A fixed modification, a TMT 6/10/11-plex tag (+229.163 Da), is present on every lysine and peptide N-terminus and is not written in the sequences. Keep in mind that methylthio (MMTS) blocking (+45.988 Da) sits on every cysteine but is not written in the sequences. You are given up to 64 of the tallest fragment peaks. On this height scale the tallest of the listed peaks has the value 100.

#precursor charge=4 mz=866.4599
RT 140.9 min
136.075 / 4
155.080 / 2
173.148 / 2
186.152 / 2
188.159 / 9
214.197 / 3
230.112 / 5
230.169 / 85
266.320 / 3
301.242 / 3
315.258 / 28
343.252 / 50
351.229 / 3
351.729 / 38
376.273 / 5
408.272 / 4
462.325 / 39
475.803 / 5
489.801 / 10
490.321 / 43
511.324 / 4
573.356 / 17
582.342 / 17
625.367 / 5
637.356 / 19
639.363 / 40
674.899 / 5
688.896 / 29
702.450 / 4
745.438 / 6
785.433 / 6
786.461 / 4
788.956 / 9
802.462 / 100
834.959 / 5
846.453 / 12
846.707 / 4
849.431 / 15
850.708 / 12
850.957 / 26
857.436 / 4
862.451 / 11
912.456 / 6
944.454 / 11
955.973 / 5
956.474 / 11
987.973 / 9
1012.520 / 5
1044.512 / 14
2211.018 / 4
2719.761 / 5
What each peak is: 230.169 is cleaved tag; 639.363 is b7++; 351.729 is b2++; 688.896 is b8++; 582.342 is b6++; 489.801 is b4++; 788.956 is b10++; 745.438 is b9++; 376.273 is y1; 408.272 is b3++; 136.075 is immonium Y; 702.450 is b2
Ranked matches:
* KDLYANNVLSGGTTM[Oxidation]YPGIADRM[Oxidation]QK (90%)
Elemental formula: C142[13C]12H251N36[15N]3O46S2; Error: -4.3 ppm; Cleavages seen: 9 of 24; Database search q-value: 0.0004; Precursor neutral mass: 3461.810 Da; Order not shown by the fragments: K1-D2, A5-N6, G11-Q24

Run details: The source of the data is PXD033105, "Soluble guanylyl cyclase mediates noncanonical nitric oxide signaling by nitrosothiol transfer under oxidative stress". The study covers Mus musculus and Rattus norvegicus. Proteins were digested with trypsin. These spectra were measured on Q Exactive HF.